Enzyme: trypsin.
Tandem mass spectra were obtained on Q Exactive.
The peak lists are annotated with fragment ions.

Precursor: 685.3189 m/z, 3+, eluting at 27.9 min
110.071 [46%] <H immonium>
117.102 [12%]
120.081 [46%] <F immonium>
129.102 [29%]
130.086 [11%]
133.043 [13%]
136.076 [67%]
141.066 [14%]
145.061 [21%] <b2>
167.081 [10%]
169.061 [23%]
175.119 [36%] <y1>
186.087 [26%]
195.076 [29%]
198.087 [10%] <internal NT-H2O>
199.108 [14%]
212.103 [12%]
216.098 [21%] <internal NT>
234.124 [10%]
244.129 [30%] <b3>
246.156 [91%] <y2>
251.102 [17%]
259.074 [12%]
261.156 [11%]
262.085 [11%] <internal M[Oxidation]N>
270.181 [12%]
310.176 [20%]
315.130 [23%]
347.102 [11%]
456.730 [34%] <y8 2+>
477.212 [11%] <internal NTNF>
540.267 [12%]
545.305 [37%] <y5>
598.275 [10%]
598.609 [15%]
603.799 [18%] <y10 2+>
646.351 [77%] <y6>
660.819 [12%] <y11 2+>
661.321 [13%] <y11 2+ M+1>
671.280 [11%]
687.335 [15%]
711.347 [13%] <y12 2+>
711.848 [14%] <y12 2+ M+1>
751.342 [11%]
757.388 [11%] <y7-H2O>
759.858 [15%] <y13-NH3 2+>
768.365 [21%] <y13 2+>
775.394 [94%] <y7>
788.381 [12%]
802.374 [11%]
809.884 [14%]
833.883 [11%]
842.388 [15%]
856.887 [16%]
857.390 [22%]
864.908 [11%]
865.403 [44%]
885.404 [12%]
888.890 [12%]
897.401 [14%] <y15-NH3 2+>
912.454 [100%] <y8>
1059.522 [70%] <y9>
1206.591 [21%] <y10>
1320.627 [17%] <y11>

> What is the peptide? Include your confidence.
  SGVQM[Oxidation]NTNFFHETGLEAR 99%
Probably co-isolated: GQELC[Carbamidomethyl]ADYSENTFTEYK, 3+, precursor 685.63. Ions: b2 186.087, y2 310.176, b3 315.130, y4 540.267, y5 687.335, y6 788.381